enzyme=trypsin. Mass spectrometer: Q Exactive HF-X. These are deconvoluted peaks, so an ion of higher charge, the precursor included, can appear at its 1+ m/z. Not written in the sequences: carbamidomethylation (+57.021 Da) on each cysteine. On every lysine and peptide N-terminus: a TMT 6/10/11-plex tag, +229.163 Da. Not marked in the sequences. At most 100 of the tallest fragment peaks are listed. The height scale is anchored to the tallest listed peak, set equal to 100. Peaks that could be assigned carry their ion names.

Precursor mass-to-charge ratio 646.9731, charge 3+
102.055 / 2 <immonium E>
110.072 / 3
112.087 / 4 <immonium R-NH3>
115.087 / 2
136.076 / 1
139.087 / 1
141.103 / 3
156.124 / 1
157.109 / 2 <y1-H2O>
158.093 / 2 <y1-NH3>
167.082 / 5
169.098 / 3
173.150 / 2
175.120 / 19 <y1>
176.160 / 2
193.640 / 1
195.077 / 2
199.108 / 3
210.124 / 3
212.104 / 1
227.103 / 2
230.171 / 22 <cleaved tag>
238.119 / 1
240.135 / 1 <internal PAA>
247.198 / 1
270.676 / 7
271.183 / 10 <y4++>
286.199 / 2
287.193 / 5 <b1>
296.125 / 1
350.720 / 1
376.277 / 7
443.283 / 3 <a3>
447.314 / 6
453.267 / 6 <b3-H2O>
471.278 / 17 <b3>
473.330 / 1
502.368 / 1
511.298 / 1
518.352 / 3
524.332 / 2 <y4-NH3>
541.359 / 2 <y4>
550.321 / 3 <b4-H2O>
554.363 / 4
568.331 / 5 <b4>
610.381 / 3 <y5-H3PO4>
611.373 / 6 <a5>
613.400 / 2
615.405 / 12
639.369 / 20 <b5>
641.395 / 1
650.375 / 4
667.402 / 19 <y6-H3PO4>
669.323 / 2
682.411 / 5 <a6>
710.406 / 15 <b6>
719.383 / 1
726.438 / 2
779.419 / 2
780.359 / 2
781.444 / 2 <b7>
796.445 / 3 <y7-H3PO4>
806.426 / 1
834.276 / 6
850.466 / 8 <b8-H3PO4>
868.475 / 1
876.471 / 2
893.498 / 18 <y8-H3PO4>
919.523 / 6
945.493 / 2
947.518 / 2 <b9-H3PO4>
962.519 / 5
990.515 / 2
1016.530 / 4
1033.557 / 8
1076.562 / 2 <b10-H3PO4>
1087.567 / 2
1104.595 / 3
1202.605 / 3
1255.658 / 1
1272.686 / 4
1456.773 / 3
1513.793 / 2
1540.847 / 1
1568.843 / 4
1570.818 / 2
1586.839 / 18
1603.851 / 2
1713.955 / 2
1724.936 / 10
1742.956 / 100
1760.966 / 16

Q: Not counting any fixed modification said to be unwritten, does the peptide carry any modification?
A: Yes, this peptide has phosphorylation on S8 and phosphorylation on S12.

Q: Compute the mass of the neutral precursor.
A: Take the m/z, subtract 1.00728, multiply what remains by 3, and you get 1937.897 Da.

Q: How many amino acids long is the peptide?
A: It has 16 residues.

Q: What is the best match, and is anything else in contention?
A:
* GPSPAAAS(ph)PEGS(ph)PLRR 0.99

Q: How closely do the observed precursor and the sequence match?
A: Calculation gives m/z 646.9728, hence an error of +0.5 ppm.

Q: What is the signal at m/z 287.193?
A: The peak at m/z 287.193 belongs to b1, i.e. the first residue (G), charge 1+.